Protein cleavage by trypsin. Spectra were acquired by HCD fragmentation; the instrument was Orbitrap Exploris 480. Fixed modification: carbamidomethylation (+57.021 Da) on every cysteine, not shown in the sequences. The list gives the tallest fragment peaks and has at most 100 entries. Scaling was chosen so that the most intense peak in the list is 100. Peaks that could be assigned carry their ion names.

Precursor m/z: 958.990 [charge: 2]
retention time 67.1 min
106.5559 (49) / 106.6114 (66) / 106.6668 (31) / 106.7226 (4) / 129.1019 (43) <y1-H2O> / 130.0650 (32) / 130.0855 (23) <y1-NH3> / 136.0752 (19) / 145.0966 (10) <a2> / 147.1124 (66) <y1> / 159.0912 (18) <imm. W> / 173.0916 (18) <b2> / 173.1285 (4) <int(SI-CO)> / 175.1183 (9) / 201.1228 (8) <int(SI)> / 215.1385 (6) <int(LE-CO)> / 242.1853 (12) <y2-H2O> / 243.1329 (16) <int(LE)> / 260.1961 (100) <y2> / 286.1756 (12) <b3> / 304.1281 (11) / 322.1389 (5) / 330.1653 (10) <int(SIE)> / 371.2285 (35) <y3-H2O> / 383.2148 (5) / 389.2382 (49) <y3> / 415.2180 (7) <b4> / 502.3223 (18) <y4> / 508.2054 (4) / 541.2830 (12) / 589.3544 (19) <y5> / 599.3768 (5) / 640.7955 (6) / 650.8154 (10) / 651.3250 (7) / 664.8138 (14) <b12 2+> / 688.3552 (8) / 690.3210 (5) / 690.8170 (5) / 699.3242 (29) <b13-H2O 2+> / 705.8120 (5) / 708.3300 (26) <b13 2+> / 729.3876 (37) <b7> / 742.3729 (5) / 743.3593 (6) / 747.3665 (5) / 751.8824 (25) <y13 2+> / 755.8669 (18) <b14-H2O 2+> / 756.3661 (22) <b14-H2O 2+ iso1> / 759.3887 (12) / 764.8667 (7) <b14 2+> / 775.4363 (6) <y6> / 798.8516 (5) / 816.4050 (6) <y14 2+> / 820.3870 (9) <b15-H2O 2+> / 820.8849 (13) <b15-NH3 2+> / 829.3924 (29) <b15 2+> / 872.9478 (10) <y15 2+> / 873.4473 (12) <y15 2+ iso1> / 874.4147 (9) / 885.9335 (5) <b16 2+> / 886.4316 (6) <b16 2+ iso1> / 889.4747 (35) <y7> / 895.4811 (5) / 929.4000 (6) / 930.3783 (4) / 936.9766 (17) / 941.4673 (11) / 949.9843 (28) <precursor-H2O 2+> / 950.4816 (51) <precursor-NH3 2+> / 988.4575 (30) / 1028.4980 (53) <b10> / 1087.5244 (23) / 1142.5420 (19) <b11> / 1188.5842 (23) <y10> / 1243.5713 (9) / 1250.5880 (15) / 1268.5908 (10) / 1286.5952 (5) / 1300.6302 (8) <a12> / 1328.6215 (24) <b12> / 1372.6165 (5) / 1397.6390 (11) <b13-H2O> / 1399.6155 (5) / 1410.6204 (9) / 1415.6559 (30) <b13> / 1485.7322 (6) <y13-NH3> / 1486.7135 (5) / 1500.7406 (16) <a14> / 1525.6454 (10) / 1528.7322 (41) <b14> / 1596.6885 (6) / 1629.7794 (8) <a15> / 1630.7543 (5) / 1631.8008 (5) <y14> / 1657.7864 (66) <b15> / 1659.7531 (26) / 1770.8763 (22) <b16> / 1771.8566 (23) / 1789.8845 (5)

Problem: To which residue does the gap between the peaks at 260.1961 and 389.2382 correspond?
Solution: Gap: 129.0421 | Match: glutamate (E) | Residue mass: 129.0426

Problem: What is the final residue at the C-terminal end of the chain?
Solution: K (lysine).

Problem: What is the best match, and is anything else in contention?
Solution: TALEGTRPSDNWSIELK (prob. 0.99)

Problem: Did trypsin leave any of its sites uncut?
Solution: Zero.